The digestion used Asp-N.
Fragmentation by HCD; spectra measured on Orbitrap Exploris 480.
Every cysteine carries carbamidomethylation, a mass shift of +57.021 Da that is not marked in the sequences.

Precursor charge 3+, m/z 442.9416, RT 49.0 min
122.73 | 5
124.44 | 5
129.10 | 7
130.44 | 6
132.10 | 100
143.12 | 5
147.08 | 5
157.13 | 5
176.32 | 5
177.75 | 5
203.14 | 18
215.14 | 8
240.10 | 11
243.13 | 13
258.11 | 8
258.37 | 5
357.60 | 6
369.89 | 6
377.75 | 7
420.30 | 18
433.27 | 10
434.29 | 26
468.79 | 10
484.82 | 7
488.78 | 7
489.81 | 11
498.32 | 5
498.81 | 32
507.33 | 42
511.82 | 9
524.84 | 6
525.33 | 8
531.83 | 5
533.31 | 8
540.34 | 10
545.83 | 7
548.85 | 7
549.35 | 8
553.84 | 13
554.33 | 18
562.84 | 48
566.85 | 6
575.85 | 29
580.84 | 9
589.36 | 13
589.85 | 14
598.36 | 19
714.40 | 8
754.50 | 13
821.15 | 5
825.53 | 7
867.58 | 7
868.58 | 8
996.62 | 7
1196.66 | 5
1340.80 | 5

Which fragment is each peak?
y1 at 132.10; y2 at 203.14; b6 at 754.50; b6^2+ at 377.75; b7 at 867.58; b7^2+ at 434.29; b8 at 996.62; b8^2+ at 498.81; b9^2+ at 562.84; b10^2+ at 598.36; b8-H2O^2+ at 489.81; b9-H2O^2+ at 553.84; b9-NH3^2+ at 554.33; b10-H2O^2+ at 589.36; b10-NH3^2+ at 589.85; internal-LE-CO at 215.14; internal-EQ-H2O at 240.10; internal-LE at 243.13; internal-EQ at 258.11; b7 isotope at 868.58

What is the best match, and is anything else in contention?
VRKKLEIEQAL (0.99)

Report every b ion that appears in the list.
b6, b7, b8, b9 and b10.